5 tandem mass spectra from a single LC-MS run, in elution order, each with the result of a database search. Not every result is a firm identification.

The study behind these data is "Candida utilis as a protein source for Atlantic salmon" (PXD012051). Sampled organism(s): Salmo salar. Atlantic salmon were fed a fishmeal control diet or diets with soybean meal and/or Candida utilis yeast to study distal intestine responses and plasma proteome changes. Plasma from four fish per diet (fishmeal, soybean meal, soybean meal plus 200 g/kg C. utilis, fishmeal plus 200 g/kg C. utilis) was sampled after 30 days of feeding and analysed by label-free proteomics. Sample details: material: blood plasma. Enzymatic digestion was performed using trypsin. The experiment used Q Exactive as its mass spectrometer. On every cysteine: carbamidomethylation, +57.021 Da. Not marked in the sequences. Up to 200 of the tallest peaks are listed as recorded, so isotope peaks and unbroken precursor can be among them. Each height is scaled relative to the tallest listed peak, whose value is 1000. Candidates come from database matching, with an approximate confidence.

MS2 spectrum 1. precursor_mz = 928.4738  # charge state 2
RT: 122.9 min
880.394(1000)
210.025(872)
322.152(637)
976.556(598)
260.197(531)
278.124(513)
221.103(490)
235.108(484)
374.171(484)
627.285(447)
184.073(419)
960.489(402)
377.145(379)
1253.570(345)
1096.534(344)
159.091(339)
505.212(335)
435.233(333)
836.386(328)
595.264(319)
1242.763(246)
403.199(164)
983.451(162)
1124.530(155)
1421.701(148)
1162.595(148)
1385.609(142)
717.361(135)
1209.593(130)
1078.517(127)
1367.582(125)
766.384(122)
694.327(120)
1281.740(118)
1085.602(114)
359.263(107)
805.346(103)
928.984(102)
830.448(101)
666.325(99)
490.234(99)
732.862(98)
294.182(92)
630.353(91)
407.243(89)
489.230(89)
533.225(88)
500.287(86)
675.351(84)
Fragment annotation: 260.197 y2 +LK, 359.263 y3 +V, 976.556 y8, 1162.595 y10 +AD, 1421.701 y12 +CV, 322.152 b3 +[+26.0157]-THG, 435.233 b4 +I, 595.264 b5 +C, 694.327 b6 +V, 880.394 b8 +AD, 489.230 b9 2+ +P, 1124.530 b10 +F, 1253.570 b11 +E, 627.285 b11 2+, 374.171 int PFE, 505.212 int PFEM, 717.361 int PFEMIV
Interpretation: [+26.0157]-THGICVADPFEMIVLK (0.70)

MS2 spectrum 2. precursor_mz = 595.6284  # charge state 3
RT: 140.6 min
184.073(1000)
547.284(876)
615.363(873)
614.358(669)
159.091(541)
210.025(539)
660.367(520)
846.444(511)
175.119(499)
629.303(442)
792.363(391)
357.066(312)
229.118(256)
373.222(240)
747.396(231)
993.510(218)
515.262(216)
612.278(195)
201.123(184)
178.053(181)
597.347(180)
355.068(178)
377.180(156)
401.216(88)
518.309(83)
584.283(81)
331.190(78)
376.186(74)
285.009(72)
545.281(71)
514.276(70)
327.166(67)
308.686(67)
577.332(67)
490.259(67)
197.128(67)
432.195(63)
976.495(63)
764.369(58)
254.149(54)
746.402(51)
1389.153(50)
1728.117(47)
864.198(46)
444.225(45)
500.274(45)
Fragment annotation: 175.119 y1 +R, 377.180 y3 +SD, 490.259 y4 +L, 547.284 y5 +G, 660.367 y6 +I, 846.444 y7 +W, 993.510 y8 +F, 197.128 b2 +[+26.0157]-IG, 254.149 b3 +G, 401.216 b4 +F, 515.262 b5 +N, 629.303 b6 +N, 792.363 b7 +Y, 976.495 y8-NH3, 612.278 b6-NH3, 373.222 a4, 764.369 a7, 201.123 int LS, 159.091 imm(W)
Interpretation: [+26.0157]-IGGFNNYFWIGLSDR (0.85)
Mass error: -2.7 ppm | Share of listed intensity explained: 49% | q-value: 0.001

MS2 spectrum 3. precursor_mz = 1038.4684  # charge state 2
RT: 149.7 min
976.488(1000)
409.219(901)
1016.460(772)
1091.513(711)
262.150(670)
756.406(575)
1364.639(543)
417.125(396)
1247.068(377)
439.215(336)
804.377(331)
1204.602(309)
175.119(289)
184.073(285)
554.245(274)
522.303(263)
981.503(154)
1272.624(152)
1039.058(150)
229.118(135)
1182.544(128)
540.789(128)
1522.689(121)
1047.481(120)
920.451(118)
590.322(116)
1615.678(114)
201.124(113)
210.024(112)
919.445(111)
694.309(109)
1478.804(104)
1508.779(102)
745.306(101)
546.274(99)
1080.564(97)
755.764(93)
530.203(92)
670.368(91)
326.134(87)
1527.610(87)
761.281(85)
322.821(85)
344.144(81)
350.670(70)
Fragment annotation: 175.119 y1 +R, 262.150 y2 +S, 409.219 y3 +F, 522.303 y4 +I, 756.406 y6 +SF, 976.488 y8 +GY, 1091.513 y9 +D, 1204.602 y10 +L, 1364.639 y11 +C, 1522.689 y13 +GT, 229.118 b2 +EV, 344.144 b3 +D, 554.245 b5 +LD[-18.0106], 326.134 b3-H2O, 439.215 b4-H2O, 694.309 b7-H2O, 201.124 a2
Interpretation: EVDLD[-18.0106]GTCLDGYSFIFSR (0.85)
Chemical formula: C92H134N22O31S | Mass error: -4.0 ppm | Share of listed intensity explained: 58%

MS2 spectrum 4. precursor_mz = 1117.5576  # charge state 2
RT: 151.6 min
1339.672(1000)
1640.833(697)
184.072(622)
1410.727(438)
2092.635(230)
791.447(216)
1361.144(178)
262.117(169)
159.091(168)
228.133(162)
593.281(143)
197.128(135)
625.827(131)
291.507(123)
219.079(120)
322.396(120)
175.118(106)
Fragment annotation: 175.118 y1 +R, 791.447 y6, 1410.727 y12, 1640.833 y14 +TE, 219.079 b2 +SM, 593.281 b5 +FNL
Interpretation: SMFNLTEAGYQTVLNELFR with an M+1 precursor (0.90)
Chemical formula: C100H153N25O31S | Share of listed intensity explained: 36% | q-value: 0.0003 | Protein match: Myomesin 1a (Skelemin) (myom1a, A0ABM3EGU9) | Organism: Salmo salar

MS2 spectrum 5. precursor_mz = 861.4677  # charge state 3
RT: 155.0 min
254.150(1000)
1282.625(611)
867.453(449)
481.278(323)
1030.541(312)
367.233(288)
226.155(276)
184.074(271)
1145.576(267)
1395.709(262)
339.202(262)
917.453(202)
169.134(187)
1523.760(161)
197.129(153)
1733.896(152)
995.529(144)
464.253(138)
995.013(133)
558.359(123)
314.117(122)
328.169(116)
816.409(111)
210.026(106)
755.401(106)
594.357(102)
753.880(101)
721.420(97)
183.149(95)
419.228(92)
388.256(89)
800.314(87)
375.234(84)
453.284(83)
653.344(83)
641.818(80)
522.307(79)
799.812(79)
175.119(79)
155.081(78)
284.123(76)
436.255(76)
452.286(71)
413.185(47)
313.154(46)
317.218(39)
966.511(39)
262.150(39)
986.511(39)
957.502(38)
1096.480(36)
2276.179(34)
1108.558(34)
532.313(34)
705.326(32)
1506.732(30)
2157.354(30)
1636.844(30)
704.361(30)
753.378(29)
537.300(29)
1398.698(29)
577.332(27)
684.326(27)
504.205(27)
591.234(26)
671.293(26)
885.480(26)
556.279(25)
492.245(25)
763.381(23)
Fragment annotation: 175.119 y1 +R, 262.150 y2 +S, 375.234 y3 +L, 522.307 y4 +F, 653.344 y5 +M, 816.409 y6 +Y, 917.453 y7 +T, 1030.541 y8 +L, 1145.576 y9 +D, 1282.625 y10 +H, 641.818 y10 2+, 1395.709 y11 +I, 1523.760 y12 +Q, 1636.844 y13 +I, 1733.896 y14 +P, 867.453 y14 2+, 966.511 y16 2+ +PT, 995.013 y17 2+ +G, 254.150 b2 +[+26.0157]-IN, 367.233 b3 +L, 481.278 b4 +N, 594.357 b5 +L, 1506.732 y12-NH3, 753.378 y12-H2O 2+, 753.880 y12-NH3 2+, 957.502 y16-H2O 2+, 986.511 y17-NH3 2+, 464.253 b4-NH3, 577.332 b5-NH3, 226.155 a2, 453.284 a4, 155.081 int GP, 339.202 int PIQ, 452.286 int PIQI, 537.300 int PTPIQ
Interpretation: [+26.0157]-INLNLGPTPIQIHDLTYMFLSR (0.85)
Mass error: +3.3 ppm | Share of listed intensity explained: 70% | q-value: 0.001